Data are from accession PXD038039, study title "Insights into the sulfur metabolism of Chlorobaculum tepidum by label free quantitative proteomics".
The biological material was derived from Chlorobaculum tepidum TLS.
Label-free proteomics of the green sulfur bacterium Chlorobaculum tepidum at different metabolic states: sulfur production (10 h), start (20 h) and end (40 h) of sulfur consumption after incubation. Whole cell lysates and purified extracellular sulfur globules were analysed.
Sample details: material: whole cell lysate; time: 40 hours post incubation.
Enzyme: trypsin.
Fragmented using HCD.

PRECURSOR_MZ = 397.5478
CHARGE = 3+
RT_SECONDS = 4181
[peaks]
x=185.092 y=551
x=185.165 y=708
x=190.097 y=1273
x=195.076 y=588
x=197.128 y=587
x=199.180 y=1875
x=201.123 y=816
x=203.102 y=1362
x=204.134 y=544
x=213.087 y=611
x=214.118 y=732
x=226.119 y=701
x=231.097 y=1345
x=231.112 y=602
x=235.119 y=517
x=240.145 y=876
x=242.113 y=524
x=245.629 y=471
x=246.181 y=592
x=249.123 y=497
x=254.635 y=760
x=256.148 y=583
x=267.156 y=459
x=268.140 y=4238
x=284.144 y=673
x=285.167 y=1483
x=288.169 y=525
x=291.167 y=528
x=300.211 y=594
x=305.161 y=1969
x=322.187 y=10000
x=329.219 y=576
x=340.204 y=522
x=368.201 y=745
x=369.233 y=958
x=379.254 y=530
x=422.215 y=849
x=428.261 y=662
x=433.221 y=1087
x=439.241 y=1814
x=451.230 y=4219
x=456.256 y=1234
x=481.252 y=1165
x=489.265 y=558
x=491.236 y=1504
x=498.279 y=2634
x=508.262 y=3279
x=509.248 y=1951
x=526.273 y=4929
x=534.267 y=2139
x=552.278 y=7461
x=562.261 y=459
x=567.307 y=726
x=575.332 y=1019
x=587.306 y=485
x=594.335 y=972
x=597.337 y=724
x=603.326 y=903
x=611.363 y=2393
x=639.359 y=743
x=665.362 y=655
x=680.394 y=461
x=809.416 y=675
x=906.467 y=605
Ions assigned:
m/z 322.187: y2
m/z 451.230: y3
m/z 226.119: y3^2+
m/z 552.278: y4
m/z 665.362: y5
m/z 809.416: y7
m/z 906.467: y8
m/z 285.167: b2
m/z 439.241: b4
m/z 526.273: b5
m/z 639.359: b6
m/z 305.161: y2-17
m/z 433.221: y3-18
m/z 534.267: y4-18
m/z 267.156: b2-18
m/z 268.140: b2-17
m/z 422.215: b4-17
m/z 508.262: b5-18
m/z 509.248: b5-17
m/z 254.635: b5-18^2+
m/z 498.279: a5
m/z 611.363: a6
m/z 201.123: int. SL
m/z 203.102: int. TE-28
m/z 213.087: int. TE-18
m/z 231.097: int. TE
m/z 242.113: int. PGS
Call: QRPGSLTEFR
ID confidence: 0.99
Modified residues: none
Elemental formula: C51H83N17O16
Theoretical neutral mass: 1189.6204 Da
Precursor error: +1.0 ppm
Matched intensity: 68%
Bond coverage: 7 of 9
Protein: Geranylgeranyl hydrogenase BchP, putative (CT1232, Q8KD24)
Position in protein: 66-75